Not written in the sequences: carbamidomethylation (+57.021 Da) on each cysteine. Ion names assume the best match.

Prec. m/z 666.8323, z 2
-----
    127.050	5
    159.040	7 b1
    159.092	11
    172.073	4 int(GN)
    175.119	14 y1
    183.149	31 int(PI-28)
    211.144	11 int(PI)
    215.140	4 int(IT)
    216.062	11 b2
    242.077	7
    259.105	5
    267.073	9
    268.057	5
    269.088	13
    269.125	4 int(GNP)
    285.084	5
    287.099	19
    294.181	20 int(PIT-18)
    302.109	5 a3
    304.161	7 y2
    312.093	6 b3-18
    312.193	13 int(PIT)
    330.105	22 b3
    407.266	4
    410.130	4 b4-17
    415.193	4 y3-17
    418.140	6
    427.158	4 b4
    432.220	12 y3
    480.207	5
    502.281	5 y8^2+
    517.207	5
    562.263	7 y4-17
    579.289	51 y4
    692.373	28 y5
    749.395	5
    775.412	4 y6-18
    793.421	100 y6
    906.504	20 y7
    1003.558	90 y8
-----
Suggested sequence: (carb)-N(deam)GNPITIFQER
ID confidence: 0.99
PTMs: carbamylation on the N-terminus and deamidation on N1 | Chemical formula: C57H89N17O20 | Share of listed intensity explained: 82% | Backbone bonds with an ion: 10 of 10 | From protein: Glyceraldehyde-3-phosphate dehydrogenase (GAPDH, P04406) | Position in protein: 70-80 | Precursor neutral mass: 1331.650 Da

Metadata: The specimen is from Homo sapiens. MS/MS fragmentation: HCD.